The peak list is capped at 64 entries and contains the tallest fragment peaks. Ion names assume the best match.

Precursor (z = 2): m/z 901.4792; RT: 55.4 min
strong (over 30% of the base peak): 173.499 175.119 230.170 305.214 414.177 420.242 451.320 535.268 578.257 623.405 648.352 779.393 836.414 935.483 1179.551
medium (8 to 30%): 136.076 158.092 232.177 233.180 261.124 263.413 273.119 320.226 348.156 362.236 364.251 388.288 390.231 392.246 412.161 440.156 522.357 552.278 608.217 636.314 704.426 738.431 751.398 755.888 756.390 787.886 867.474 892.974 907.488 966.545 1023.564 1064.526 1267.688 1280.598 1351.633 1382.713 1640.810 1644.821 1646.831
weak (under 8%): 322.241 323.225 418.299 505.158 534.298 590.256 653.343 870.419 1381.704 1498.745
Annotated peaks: b2 535.268; y1 451.320; y3 623.405; tag ion 305.214; b5 836.414; b8 1179.551; b3 648.352; b4 779.393; b6 935.483; b1 420.242; y7 1023.564; y2 522.357; b7 1064.526; y5 867.474; y4 738.431; a6 907.488; b10 1351.633; y9 1267.688; a1 392.246; b9 1280.598; a4 751.398; y6 966.545; y10 1382.713
Likeliest peptide: (tmtpro)-DDLMGVEDTAK(tmtpro) (firm)
Matched intensity: 49%
Bonds covered: 10 of 10
Source protein: Vacuolar protein sorting-associated protein 52 homolog (Vps52, O55166)
Location: 319-329
Species: Rattus norvegicus
Precursor neutral mass: 1800.944 Da
Order taken from the database: none

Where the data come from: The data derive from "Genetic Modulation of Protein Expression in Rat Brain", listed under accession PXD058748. Derived from Rattus norvegicus. The peptides result from digestion with trypsin. Acquisition details: instrument Orbitrap Fusion, fragmentation HCD.